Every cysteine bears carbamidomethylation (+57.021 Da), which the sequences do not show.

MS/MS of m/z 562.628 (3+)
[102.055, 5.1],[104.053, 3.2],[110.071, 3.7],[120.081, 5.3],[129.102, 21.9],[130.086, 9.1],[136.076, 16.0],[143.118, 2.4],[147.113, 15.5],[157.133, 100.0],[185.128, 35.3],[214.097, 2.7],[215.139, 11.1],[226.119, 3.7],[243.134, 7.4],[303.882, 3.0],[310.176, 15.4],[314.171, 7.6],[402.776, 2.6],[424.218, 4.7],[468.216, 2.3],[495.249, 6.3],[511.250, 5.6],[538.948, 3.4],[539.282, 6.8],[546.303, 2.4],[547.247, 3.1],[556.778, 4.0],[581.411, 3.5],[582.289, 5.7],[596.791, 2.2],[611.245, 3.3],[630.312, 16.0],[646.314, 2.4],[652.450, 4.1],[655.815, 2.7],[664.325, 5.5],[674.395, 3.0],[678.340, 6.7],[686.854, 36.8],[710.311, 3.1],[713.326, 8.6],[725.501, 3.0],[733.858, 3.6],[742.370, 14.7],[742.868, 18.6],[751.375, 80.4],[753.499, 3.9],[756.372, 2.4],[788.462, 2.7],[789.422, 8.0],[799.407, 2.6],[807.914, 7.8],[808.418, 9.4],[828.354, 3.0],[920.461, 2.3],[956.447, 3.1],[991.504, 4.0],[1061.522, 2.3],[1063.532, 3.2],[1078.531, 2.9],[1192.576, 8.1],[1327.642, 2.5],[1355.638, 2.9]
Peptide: ALELFRKDMASNYK
Probability correct: 99%
Modified residues: none
Monoisotopic mass: 1684.8607 Da
Explained intensity: 80%
Residues whose order the peaks leave open: none
Fragment matches: y1 +K (147.113) | y2 +Y (310.176) | y3 +N (424.218) | y4 +S (511.250) | y5 +A (582.289) | y6 +M (713.326) | y7 +D (828.354) | y8 +K (956.447) | y9(2+) +R (556.778) | y10(2+) +F (630.312) | y11(2+) +L (686.854) | y12(2+) +E (751.375) | y13(2+) +L (807.914) | y13(3+) (538.948) | b2 +AL (185.128) | b3 +E (314.171) | y1-H2O (129.102) | y1-NH3 (130.086) | y11-NH3(2+) (678.340) | y12-H2O(2+) (742.370) | y12-NH3(2+) (742.868) | y13-NH3(2+) (799.407) | a2 (157.133) | int(LE-CO) (215.139) | int(LE) (243.134) | int(ELFR) (546.303) | immonium E (102.055) | immonium M (104.053) | immonium F (120.081) | immonium Y (136.076) | y13(2+) M+1 (808.418)

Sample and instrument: Species of origin: Homo sapiens. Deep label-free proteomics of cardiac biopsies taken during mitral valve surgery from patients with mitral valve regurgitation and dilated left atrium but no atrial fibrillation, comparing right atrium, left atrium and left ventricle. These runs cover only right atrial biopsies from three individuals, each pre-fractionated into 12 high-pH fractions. Experimental condition: material: right atrium biopsy; clinical group: mitral valve regurgitation; fraction: 5. Digest: trypsin. The fragmentation method was HCD, and the measurements were made on Q Exactive.